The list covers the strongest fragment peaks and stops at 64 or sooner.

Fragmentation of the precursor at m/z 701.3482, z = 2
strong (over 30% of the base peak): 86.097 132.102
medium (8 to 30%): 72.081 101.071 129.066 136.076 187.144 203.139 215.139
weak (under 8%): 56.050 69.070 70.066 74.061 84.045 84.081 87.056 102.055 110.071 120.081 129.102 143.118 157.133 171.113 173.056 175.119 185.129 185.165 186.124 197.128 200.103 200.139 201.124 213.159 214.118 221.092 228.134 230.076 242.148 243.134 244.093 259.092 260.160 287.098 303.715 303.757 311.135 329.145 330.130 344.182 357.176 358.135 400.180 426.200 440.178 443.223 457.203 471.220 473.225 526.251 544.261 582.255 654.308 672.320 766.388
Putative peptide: TLEEAQAGDNIGAL - very strong, 99%
PTMs: none
Calculated mass: 1400.6783 Da
Share of listed intensity explained: 76%
Bond coverage: 8 of 13
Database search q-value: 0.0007
Species: Fructobacillus tropaeoli
Specificity: one end was not made by the enzyme
Stretches of unproven order: T1-L2, A7-I11
Peak identities: a(1) (74.061), immonium E-H2O (84.045), immonium L/I (86.097), immonium N (87.056), immonium Q (101.071), immonium E (102.055), int AG (129.066), y(1) (132.102), int IG-CO (143.118), int IG (171.113), int GD (173.056), y(2)-H2O (185.129), a(2) (187.144), b(2)-H2O (197.128), int AQ (200.103), int NI-CO (200.139), y(2) (203.139), b(2) (215.139), int NI (228.134), int DN (230.076), y(3)-H2O (242.148), int LE (243.134), int AGD (244.093), int EE (259.092), y(3) (260.160), int GDN (287.098), int EAQ-H2O (311.135), int EAQ (329.145), int EEA (330.130), b(3) (344.182), int AGDN (358.135), int EAQA (400.180), b(4) (473.225), b(5)-H2O (526.251), b(5) (544.261), b(6)-H2O (654.308), b(6) (672.320)

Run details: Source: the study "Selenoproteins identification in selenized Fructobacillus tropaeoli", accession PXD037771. The sample material stems from Fructobacillus tropaeoli. The study examines how the lactic acid bacterium Fructobacillus tropaeoli CRL 2034 makes selenoproteins. Cells were grown with 0 or 5 ppm selenium, and their cell-free extracts were separated by size-exclusion chromatography with selenium detection by ICP-MS. The main selenium peak was then digested and analysed by shotgun proteomics. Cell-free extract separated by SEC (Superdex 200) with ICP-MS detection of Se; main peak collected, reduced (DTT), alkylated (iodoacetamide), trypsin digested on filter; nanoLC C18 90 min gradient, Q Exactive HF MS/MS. Sample conditions: strain: CRL 2034; material: cell-free extract; medium: MRSf; time: 24 h growth; extract: size-exclusion chromatography selenium peak fraction, trypsin digest. The peptides result from digestion with trypsin. Recorded with HCD fragmentation (instrument: Q Exactive HF).